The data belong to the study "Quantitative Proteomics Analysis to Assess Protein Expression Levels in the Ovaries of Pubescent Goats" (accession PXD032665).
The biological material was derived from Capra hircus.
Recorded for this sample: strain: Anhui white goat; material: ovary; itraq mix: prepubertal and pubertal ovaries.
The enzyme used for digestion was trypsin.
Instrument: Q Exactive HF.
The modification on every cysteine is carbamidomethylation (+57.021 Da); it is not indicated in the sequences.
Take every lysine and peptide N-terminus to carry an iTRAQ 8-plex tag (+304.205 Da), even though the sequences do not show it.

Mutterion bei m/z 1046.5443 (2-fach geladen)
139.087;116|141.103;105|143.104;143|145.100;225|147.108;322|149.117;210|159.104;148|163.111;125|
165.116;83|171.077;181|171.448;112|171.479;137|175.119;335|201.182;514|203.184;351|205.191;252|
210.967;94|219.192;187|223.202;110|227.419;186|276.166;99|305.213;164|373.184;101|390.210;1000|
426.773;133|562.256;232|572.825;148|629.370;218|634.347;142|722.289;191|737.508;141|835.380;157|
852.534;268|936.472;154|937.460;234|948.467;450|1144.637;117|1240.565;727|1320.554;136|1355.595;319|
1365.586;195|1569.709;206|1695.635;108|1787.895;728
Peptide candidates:
#1 KDYELLCGDNTR, probability 0.99
Chemical formula: C75[13C]14H146N24[15N]2O29S | Calculated mass: 2091.0880 Da | Precursor error: -6.7 ppm | Intensity explained: 42% | Cleavages seen: 9 of 11 | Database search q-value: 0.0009 | Precursor neutral mass: 2091.074 Da
Fragment assignments: 175.12 [y1], 276.17 [y2], 390.21 [y3], 562.26 [y5], 722.29 [y6], 835.38 [y7], 948.47 [y8], 1240.57 [y10], 1355.60 [y11], 737.51 [b1], 852.53 [b2], 1144.64 [b4], 373.18 [y3-17], 305.21 [whole tag]